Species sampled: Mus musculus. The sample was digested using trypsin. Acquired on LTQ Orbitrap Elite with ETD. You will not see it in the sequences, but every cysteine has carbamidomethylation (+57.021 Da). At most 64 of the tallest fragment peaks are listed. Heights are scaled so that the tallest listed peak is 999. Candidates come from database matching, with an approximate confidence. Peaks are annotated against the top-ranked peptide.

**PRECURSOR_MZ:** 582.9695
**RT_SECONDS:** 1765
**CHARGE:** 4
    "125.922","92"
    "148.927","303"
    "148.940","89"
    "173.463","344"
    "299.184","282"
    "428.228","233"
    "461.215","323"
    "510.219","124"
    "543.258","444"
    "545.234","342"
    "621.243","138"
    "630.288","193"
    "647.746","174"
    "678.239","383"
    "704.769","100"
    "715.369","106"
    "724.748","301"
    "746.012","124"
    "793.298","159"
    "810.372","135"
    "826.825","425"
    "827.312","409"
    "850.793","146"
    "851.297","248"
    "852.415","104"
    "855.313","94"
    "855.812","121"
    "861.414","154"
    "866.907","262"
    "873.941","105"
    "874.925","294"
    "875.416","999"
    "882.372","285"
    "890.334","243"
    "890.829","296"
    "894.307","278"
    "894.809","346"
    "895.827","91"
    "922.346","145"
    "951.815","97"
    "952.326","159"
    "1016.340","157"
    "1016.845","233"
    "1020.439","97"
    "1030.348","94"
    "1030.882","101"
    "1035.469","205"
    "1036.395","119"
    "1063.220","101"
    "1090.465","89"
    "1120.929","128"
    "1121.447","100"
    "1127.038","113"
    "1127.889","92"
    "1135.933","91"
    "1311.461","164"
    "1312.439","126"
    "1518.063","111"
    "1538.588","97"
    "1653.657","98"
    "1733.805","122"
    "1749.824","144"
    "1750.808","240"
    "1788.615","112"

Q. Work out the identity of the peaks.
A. z3 +APK (299.184), z4 +E (428.228), z5 +D (543.258), z6 +S (630.288), z8 +DH (882.372), z9^2 +H (510.219), z11^2 +DC (647.746), z12^2 +N (704.769), z15^2 +DGE (855.313), c3 +QWE (461.215), c4 +C (621.243), c6 +DG (793.298), c7 +E (922.346), c8 +N (1036.395), c10 +DC (1311.461), c11^2 +H (724.748), c13^2 +DH (850.793), c14^2 +S (894.307), c15^2 +D (951.815), c16^2 +E (1016.340), z9+1 (1020.439), z13+1 (1538.588), c13^2 iso1 (851.297), z15^2 iso1 (855.812), c14^2 iso1 (894.809), c16^2 iso1 (1016.845)

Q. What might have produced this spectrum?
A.
1) QWECDGENDCHDHSDEAPK (confidence 99%)

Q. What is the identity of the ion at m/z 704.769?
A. Ion z12^2 is the peak at m/z 704.769: the last 12 residues (NDCHDHSDEAPK), charge 2+.

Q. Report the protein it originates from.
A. Prolow-density lipoprotein receptor-related protein 1 (Lrp1, Q91ZX7), residues 2876 to 2894.